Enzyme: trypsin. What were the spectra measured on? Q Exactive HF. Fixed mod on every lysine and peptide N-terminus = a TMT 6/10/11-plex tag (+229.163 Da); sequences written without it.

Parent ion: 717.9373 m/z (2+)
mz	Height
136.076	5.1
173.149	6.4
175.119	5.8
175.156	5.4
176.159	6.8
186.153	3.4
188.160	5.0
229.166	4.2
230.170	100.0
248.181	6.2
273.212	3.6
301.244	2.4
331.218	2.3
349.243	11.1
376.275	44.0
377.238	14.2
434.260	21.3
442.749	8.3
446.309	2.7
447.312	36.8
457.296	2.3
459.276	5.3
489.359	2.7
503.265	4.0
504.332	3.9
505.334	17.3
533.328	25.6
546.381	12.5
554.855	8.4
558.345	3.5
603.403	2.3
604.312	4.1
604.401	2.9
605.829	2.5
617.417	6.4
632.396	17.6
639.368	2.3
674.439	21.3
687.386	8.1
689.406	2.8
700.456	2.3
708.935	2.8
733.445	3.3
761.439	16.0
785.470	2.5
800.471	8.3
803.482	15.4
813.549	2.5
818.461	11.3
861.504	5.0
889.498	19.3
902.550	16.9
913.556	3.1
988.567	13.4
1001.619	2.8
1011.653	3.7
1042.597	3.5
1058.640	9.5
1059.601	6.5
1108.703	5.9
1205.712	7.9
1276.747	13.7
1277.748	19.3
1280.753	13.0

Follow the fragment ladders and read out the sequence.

In neutral form, the 2+ precursor at m/z 717.9373 has a mass of 1433.860 Da.

We read the y series from the C-terminus, starting from water plus a proton (19.018):
y1 376.275: +357.257 = K(+229.16)
y2 447.312: +71.037 = A
y3 546.381: +99.069 = V
y4 617.417: +71.036 = A
y5 674.439: +57.022 = G
y6 803.482: +129.043 = E
y7 902.550: +99.068 = V
y8 1001.619: +99.069 = V
y9 1058.640: +57.021 = G
Subtracting the last y ion from MH+: 376.23 = F with the terminal +229.16

From the N-terminus, the b series, with one proton (1.007) as its origin:
b1 377.238: +376.231 = F with the terminal +229.16
b2 434.260: +57.022 = G
b3 533.328: +99.068 = V
b4 632.396: +99.068 = V
b5 761.439: +129.043 = E
b6 818.461: +57.022 = G
b7 889.498: +71.037 = A
b8 988.567: +99.069 = V
b9 1059.601: +71.034 = A
Remainder from the last b ion to MH+ minus water: 357.26 = K(+229.16)

FGVVEGAVAK matches; calculated mass 1433.865 Da.

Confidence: 99%
Fragment matches:
230.170 → whole tag
349.243 → a1
376.275 → y1
377.238 → b1
434.260 → b2
447.312 → y2
505.334 → a3
533.328 → b3
546.381 → y3
604.401 → a4
617.417 → y4
632.396 → b4
674.439 → y5
708.935 → parent-H2O^2+
733.445 → a5
761.439 → b5
785.470 → y6-H2O
803.482 → y6
818.461 → b6
861.504 → a7
889.498 → b7
902.550 → y7
988.567 → b8
1001.619 → y8
1058.640 → y9
1059.601 → b9
Further peaks fit a co-eluting peptide: TQVELLEPPTPALKR (3+), giving y1 175.119, b2 459.276, b3 558.345, b4 687.386, b5 800.471, y5 813.549, b6 913.556, y7 1011.653, b7 1042.597, y8 1108.703